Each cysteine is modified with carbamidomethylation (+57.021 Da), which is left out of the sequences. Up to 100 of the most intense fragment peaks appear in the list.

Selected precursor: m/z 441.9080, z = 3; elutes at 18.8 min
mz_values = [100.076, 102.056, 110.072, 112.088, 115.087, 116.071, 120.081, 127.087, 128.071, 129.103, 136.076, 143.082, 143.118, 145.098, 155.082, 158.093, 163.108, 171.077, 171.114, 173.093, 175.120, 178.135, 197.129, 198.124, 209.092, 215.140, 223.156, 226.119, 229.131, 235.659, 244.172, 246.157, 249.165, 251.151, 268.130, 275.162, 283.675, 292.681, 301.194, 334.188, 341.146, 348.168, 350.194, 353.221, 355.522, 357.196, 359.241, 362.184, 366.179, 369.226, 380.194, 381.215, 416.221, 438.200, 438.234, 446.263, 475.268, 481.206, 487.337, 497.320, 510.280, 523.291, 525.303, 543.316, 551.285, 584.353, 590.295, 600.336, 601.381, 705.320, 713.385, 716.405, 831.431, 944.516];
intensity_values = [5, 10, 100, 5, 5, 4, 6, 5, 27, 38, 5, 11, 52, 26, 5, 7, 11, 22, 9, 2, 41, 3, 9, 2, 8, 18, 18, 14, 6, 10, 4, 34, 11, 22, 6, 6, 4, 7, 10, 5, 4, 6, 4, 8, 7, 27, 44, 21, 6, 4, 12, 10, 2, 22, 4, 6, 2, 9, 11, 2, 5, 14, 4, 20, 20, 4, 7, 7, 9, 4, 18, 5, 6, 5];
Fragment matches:
175.120 y1
246.157 y2
359.241 y3
487.337 y4
244.172 y4 2+
601.381 y5
301.194 y5 2+
716.405 y6
831.431 y7
416.221 y7 2+
944.516 y8
380.194 b3
158.093 y1-NH3
229.131 y2-NH3
235.659 y4-NH3 2+
584.353 y5-NH3
292.681 y5-NH3 2+
350.194 y6-NH3 2+
362.184 b3-H2O
475.268 b4-H2O
590.295 b5-H2O
705.320 b6-H2O
102.056 a1
215.140 a2
223.156 LH-CO internal
251.151 LH internal
366.179 HLD internal
481.206 HLDN[Deamidated] internal
110.072 immonium H
112.088 immonium R-NH3
Putative peptide: ELHLDN[Deamidated]NKLAR, 99%
Modifications: deamidation on N6
Formula: C56H94N18O19
Monoisotopic mass: 1322.6943 Da
Matched intensity: 48%
Backbone bonds with an ion: 8 of 10
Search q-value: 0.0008
Source protein: Biglycan (BGN, P21810)
Residues: 281-291
Organism: Homo sapiens
Measured neutral mass: 1322.702 Da

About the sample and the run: Source species: Homo sapiens. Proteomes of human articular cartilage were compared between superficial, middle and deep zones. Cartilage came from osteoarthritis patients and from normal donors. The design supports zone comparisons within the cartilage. The sample was digested using trypsin. Instrument used: Q Exactive.